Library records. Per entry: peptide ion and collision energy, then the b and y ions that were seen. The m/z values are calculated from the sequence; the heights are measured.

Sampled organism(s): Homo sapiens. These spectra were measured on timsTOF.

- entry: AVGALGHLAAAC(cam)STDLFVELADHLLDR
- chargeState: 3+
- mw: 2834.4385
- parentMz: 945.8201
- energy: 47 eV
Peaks
299.171|67 [b4]
327.190|55 [y5^2+]
469.277|35 [b6]
476.764|85 [y8^2+]
653.373|84 [y5]
664.354|74 [y11^2+]
698.338|72 [b15^2+]
719.420|11 [b8]
754.880|98 [b16^2+]
768.400|86 [y6]
778.409|83 [y13^2+]
828.414|47 [b17^2+]
839.437|52 [y7]
861.494|44 [b10]
877.948|100 [b18^2+]
932.531|92 [b11]
952.521|24 [y8]
1081.564|24 [y9]
1180.632|24 [y10]
1395.669|38 [b15]

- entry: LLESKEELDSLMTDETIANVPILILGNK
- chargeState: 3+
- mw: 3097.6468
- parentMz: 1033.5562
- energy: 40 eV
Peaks
318.177|49 [y3]
431.261|83 [y4]
434.287|14 [y8^2+]
544.345|73 [y5]
571.345|64 [b5]
629.332|37 [b11^2+]
632.903|81 [y12^2+]
657.429|43 [y6]
700.388|76 [b6]
829.430|50 [b7]
867.411|27 [b15^2+]
867.566|100 [y8]
917.935|55 [b16^2+]
942.514|61 [b8]
966.635|40 [y9]
974.477|27 [b17^2+]
1009.996|75 [b18^2+]
1021.564|27 [y19^2+]
1057.541|30 [b9]
1067.017|23 [b19^2+]
1080.678|67 [y10]
1144.573|31 [b10]
1151.715|35 [y11]
1200.141|8 [y22^2+]
1257.657|42 [b11]
1264.799|54 [y12]
1334.704|55 [b24^2+]
1388.698|41 [b12]
1476.778|8 [b27^2+]
1604.772|35 [b14]

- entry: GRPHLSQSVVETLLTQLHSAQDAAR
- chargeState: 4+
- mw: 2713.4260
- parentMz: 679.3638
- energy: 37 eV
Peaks
317.193|15 [y3]
388.712|47 [b7^2+]
428.207|53 [y8^2+]
432.220|8 [y4]
432.228|100 [b8^2+]
448.242|65 [b4]
481.762|30 [b9^2+]
531.296|4 [b10^2+]
548.778|35 [y10^2+]
560.279|17 [y5]
561.326|29 [b5]
595.817|25 [b11^2+]
599.302|26 [y11^2+]
631.316|30 [y6]
646.341|33 [b12^2+]
648.358|16 [b6]
655.844|37 [y12^2+]
702.883|33 [b13^2+]
712.386|34 [y13^2+]
718.348|46 [y7]
759.425|37 [b14^2+]
762.910|20 [y14^2+]
776.416|21 [b7]
827.431|33 [y15^2+]
855.407|62 [y8]
863.448|33 [b8]
876.966|4 [y16^2+]
926.500|38 [y17^2+]
962.517|23 [b9]
968.491|31 [y9]
1061.585|9 [b10]
1096.549|8 [y10]
1190.628|21 [b11]
1197.597|24 [y11]
1310.681|20 [y12]

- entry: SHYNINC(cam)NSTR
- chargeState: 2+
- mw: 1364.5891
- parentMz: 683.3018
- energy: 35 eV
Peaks
502.204|89 [b4]
615.289|62 [b5]
751.315|73 [y6]
864.399|100 [y7]
978.442|94 [y8]
1141.505|35 [y9]

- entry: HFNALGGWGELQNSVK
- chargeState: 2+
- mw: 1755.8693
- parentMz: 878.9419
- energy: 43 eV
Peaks
285.135|41 [b2]
333.213|20 [y3]
399.178|22 [b3]
447.256|69 [y4]
470.215|71 [b4]
575.315|79 [y5]
583.299|100 [b5]
640.320|79 [b6]
688.399|18 [y6]
697.342|58 [b7]
874.463|61 [y8]
883.421|52 [b8]
940.442|64 [b9]
1060.542|18 [y9]
1069.485|60 [b10]
1117.564|88 [y10]
1174.585|17 [y11]
1182.569|17 [b11]
1287.669|62 [y12]
1310.628|8 [b12]
1472.749|29 [y14]

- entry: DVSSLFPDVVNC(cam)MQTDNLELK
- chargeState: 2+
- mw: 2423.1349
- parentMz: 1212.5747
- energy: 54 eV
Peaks
302.135|64 [b3]
389.167|74 [b4]
502.251|65 [b5]
502.324|84 [y4]
616.366|50 [y5]
649.319|69 [b6]
731.393|57 [y6]
746.372|50 [b7]
832.441|80 [y7]
861.399|53 [b8]
960.467|100 [b9]
960.500|58 [y8]
1091.540|51 [y9]
1365.614|24 [y11]

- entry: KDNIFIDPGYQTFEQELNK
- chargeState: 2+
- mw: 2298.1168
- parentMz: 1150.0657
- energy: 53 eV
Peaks
374.240|30 [y3]
503.282|74 [y4]
618.325|65 [b5]
731.409|100 [b6]
846.436|45 [b7]
943.488|90 [b8]
1000.510|22 [b9]
1136.558|37 [y9]

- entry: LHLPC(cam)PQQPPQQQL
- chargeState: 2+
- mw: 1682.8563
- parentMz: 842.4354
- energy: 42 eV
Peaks
364.234|60 [b3]
388.219|50 [y3]
613.330|93 [y5]
621.318|66 [b5]
710.383|100 [y6]
718.370|48 [b6]
838.442|46 [y7]
846.429|71 [b7]
974.488|53 [b8]
1063.553|61 [y9]
1071.540|48 [b9]
1296.652|19 [b11]
1320.636|30 [y11]

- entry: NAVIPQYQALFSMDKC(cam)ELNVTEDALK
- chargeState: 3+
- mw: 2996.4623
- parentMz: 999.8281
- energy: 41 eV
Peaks
285.156|57 [b3]
398.240|100 [b4]
623.351|90 [b6]
676.351|80 [y6]
950.445|65 [y16^2+]
985.510|95 [b9]
1002.547|54 [y9]
1106.535|21 [y19^2+]
1300.622|69 [y22^2+]
1357.164|73 [y23^2+]
1419.715|27 [y12]

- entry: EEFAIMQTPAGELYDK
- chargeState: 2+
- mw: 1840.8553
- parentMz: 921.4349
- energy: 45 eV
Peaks
259.092|81 [b2]
406.161|59 [b3]
477.198|84 [b4]
538.287|26 [y4]
590.282|61 [b5]
721.323|19 [b6]
724.351|24 [y6]
795.388|21 [y7]
849.381|37 [b7]
892.441|100 [y8]
950.429|30 [b8]
993.489|6 [y9]
1121.547|32 [y10]
1252.588|32 [y11]
1304.583|20 [b12]
1365.672|15 [y12]
1417.667|19 [b13]

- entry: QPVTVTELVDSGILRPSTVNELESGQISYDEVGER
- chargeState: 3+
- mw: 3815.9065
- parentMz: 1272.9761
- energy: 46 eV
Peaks
589.294|51 [y5]
755.393|77 [b7]
1105.016|61 [y20^2+]
1183.067|45 [y21^2+]
1239.609|100 [y22^2+]
1339.612|36 [y12]
1452.794|41 [b14]

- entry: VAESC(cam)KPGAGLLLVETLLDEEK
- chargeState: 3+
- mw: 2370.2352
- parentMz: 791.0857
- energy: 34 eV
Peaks
405.198|43 [y3]
450.716|53 [b9^2+]
520.225|48 [y4]
535.769|69 [b11^2+]
592.311|100 [b12^2+]
633.309|71 [y5]
648.853|95 [b13^2+]
651.364|54 [y11^2+]
675.313|49 [b6]
746.393|15 [y6]
762.908|96 [b15^2+]
813.432|74 [b16^2+]
847.441|41 [y7]
900.424|42 [b9]
926.516|60 [b18^2+]
957.446|67 [b10]
976.483|49 [y8]
984.030|42 [b19^2+]
1036.551|39 [y19^2+]
1070.530|36 [b11]
1075.552|31 [y9]
1183.614|36 [b12]

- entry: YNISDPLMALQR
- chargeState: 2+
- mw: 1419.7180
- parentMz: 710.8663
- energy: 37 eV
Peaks
278.114|86 [b2]
391.198|13 [b3]
416.262|57 [y3]
478.230|5 [b4]
487.299|48 [y4]
593.257|33 [b5]
618.339|36 [y5]
731.423|16 [y6]
828.476|100 [y7]
934.434|15 [b8]
943.503|47 [y8]
1030.535|52 [y9]
1143.619|15 [y10]